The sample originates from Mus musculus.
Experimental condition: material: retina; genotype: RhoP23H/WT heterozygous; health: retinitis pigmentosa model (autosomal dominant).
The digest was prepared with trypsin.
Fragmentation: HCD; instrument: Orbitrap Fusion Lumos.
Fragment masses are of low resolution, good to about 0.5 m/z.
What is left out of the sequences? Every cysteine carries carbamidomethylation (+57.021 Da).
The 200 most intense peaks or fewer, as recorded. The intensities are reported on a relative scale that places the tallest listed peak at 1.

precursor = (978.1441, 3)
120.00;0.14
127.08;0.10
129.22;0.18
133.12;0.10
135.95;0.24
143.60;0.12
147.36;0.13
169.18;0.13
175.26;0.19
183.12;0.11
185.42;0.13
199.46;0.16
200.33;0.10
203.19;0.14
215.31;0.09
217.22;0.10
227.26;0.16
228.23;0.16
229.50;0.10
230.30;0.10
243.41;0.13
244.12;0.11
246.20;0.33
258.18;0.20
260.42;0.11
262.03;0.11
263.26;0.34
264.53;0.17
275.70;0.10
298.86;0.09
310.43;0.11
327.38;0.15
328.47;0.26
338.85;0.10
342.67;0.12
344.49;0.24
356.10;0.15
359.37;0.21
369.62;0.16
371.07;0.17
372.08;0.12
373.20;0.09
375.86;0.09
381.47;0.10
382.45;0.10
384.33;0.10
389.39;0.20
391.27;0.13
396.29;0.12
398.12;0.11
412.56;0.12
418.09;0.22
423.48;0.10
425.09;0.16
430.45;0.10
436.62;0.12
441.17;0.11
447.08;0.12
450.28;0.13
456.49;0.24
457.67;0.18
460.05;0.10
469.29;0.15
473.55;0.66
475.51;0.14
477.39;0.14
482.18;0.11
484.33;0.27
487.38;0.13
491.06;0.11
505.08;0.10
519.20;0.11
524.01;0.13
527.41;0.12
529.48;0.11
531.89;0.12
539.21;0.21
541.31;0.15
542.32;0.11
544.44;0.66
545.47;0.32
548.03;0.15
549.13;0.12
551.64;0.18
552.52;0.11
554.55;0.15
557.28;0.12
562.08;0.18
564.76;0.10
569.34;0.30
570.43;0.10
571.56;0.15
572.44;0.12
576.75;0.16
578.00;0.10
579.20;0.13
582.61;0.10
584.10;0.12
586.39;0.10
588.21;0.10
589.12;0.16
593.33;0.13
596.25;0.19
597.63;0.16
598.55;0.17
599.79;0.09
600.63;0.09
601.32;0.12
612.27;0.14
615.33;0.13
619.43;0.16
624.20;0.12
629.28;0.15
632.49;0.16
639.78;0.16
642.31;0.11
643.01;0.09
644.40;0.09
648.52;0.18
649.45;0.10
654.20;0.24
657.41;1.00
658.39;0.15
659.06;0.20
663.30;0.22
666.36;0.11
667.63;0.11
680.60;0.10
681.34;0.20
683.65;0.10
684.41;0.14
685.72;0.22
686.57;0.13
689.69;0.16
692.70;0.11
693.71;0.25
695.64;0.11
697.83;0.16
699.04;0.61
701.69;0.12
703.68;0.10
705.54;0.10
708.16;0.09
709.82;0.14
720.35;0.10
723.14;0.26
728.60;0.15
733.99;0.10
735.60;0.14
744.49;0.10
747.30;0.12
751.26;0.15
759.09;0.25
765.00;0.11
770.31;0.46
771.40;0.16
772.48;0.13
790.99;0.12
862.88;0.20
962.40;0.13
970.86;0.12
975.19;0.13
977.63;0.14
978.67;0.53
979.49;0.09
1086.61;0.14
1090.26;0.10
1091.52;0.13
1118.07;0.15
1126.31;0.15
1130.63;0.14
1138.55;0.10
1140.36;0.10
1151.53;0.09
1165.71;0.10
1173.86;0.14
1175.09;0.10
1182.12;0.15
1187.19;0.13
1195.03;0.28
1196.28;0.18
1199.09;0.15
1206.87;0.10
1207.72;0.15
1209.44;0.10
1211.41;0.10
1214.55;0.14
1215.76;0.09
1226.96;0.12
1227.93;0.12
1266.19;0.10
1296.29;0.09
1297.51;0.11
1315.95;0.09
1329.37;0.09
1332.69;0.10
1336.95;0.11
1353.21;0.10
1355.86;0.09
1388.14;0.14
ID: LLTLEQ(+0.98)PQGDSMMTCEQAQLLANLAR [about even, 50%]; LLTLEQPQGDSMMTCEQ(+0.98)AQLLANLAR [less likely, 10%]; LLTLEQPQ(+0.98)GDSMMTCEQAQLLANLAR [less likely, 10%]; LLTLEQPQGDSMMTCEQAQ(+0.98)LLANLAR [less likely, 10%]
The peaks do not settle the modification site.
Precursor neutral mass: 2931.410 Da
Ions assigned for the leading candidate: 175.26 [y1]; 227.26 [b2]; 246.20 [y2]; 359.37 [y3]; 473.55 [y4]; 544.44 [y5]; 657.41 [y6]; 658.39 [y6 M+1]; 744.49 [y13++]; 770.31 [y7]; 771.40 [y7 M+1]; 1182.12 [y21++]